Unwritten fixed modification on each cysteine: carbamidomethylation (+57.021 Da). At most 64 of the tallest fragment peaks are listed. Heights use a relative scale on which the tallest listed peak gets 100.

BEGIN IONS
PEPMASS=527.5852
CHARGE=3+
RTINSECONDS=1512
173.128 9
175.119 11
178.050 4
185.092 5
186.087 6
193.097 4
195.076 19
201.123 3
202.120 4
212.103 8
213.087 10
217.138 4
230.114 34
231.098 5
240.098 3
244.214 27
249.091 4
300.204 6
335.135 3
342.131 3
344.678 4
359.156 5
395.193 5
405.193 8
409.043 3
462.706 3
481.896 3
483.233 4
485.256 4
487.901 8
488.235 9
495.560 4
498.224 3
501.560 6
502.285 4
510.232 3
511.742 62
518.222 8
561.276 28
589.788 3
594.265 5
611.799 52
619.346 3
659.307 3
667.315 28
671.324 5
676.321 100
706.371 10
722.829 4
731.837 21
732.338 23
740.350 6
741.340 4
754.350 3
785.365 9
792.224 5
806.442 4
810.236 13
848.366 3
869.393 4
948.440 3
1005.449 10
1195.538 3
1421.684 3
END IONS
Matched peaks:
173.128 → TV-28 internal
175.119 → y1
201.123 → TV internal
202.120 → a2
212.103 → b2-18
213.087 → b2-17
230.114 → b2
231.098 → ET internal
335.135 → GYN internal
342.131 → b3-17
344.678 → y6^2
359.156 → b3
483.233 → y8^2
485.256 → y4-17
502.285 → y4
511.742 → y9^2
561.276 → y10^2
611.799 → y11^2
667.315 → y12-18^2
671.324 → y6-17
676.321 → y12^2
731.837 → y13-17^2
732.338 → y13-17^2 isotope
740.350 → y13^2
785.365 → y7-17
1005.449 → y9-17
Hits:
#1 TQETVGYNGEGNRR 0.99
Molecular formula: C63H101N23O25; Precursor mass error: -0.1 ppm; Intensity explained: 68%; Cleavages seen: 9 of 13; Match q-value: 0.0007; Measured neutral mass: 1579.734 Da

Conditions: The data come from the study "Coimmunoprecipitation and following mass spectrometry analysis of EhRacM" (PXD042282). In terms of species, the sample is from Entamoeba histolytica HM-1:IMSS. Sample details: strain: HM-1:IMSS; material: trophozoites; genotype: empty vector (pEhEx-HA mock); treatment: DSP crosslinking; medium: BIS medium; extract: anti-HA co-immunoprecipitation eluate. The digesting enzyme was trypsin. The mass spectrometer used for acquisition was Orbitrap Fusion Lumos.